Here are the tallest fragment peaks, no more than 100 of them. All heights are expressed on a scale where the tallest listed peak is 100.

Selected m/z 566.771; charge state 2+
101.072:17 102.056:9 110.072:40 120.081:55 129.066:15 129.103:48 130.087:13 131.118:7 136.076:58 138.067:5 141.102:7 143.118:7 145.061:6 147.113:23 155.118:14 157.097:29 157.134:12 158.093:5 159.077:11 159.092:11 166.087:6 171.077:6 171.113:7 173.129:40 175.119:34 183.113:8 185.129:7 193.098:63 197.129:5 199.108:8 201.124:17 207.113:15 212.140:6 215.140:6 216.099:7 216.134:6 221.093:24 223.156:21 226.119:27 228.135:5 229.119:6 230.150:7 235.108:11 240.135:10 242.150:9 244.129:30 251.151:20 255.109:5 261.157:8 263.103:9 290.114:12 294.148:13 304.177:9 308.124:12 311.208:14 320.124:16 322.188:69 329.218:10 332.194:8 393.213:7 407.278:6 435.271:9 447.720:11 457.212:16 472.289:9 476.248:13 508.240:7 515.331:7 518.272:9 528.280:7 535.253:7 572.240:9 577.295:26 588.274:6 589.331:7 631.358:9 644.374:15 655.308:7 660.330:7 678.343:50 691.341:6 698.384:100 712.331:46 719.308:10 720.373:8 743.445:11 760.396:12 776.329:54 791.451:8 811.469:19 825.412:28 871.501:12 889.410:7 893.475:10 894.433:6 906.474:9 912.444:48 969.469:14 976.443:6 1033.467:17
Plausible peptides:
  VGSIGFDYM(ox)K (0.99)
Modifications: oxidation on M9 | Theoretical neutral mass: 1131.5270 Da | Intensity explained: 36% | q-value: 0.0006 | Precursor neutral mass: 1131.527 Da | Residues the ladder does not order: none
Interpreted peaks: immonium F 120.081, a_2 129.103, y_1-NH3 130.087, immonium Y 136.076, y_1 147.113, b_2 157.097, a_3 216.134, b_3-H2O 226.119, y_2-CH4SO 230.150, b_3 244.129, y_2 294.148, internal-GFD 320.124, y_3-CH4SO 393.213, y_3 457.212, y_4-CH4SO 508.240, y_4 572.240, y_5-CH4SO 655.308, y_6-CH4SO 712.331, y_5 719.308, y_6 776.329, y_7-CH4SO 825.412, y_7 889.410, y_8-CH4SO 912.444, y_9-CH4SO 969.469, y_8 976.443, y_9 1033.467
Apparently also in the isolation window: ALHIPESLPR, 2+, precursor 566.83. Ions: y_1 175.119, b_2 185.129, b_3 322.188, b_4 435.271, y_4 472.289, y_6 698.384, y_7 811.469

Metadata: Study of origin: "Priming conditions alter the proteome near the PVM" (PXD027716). organism=Mus musculus. Conditions of this sample: strain: T. gondii ME49 expressing GFP and luciferase; material: bone marrow-derived dendritic cells; treatment: Toxoplasma gondii infection; time: 2 h post-infection. Digestion: trypsin. Spectra were acquired by HCD fragmentation; the instrument was Q Exactive HF.